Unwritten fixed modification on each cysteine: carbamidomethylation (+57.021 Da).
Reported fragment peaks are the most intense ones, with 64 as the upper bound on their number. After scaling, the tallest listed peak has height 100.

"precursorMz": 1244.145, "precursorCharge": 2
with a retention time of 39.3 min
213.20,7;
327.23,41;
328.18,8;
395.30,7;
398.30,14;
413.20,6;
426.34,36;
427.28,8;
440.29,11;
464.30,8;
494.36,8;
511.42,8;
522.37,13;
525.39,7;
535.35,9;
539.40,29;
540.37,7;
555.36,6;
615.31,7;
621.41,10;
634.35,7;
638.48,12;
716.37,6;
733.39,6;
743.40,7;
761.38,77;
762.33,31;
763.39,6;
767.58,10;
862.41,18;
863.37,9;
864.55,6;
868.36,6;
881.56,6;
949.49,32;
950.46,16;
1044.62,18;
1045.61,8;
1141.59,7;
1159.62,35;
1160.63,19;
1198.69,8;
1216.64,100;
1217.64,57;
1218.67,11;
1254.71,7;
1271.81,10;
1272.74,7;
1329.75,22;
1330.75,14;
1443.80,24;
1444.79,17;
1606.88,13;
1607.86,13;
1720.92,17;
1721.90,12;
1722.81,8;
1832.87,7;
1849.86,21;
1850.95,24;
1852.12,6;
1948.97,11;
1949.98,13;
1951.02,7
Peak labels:
b2 213.20
b3 327.23
a4 398.30
b4 426.34
b4 13C 427.28
y4 464.30
a5 511.42
b5-NH3 522.37
y5 535.35
b5 539.40
b5 13C 540.37
b6-NH3 621.41
b6 638.48
y7-H2O 743.40
y7 761.38
y7 13C 762.33
b7 767.58
y8 862.41
y8 13C 863.37
b8 881.56
y9 949.49
y9 13C 950.46
b9 1044.62
b9 13C 1045.61
y11 1159.62
y11 13C 1160.63
y12-H2O 1198.69
y12 1216.64
y12 13C 1217.64
b11-NH3 1254.71
b11 1271.81
b11 13C 1272.74
y13 1329.75
y13 13C 1330.75
y14 1443.80
y14 13C 1444.79
y15 1606.88
y15 13C 1607.86
y16 1720.92
y16 13C 1721.90
y17-NH3 1832.87
y17 1849.86
y17 13C 1850.95
y18 1948.97
y18 13C 1949.98
Leading candidate: VLNVLVENYNIGPISTPEADMAK
Confidence in the match: 99%
PTMs: none
Elemental formula: C110H179N27O36S
Theoretical neutral mass: 2486.2727 Da
Explained intensity: 87%
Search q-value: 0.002
Measured neutral mass: 2486.275 Da
Peptide ends: one end was not made by the enzyme

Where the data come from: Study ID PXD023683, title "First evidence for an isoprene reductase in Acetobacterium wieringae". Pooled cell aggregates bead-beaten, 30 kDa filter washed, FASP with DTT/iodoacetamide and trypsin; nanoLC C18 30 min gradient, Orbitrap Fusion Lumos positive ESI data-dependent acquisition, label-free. Sample conditions: organism: enrichment culture (Acetobacterium wieringae and Comamonas sp.); material: cells; medium: H2/bicarbonate minimal medium; treatment: isoprene; time: 10 days. Digest: trypsin. Fragmentation was carried out by HCD, with Orbitrap Fusion Lumos as the instrument. Fragment masses are of low resolution, good to about 0.5 m/z.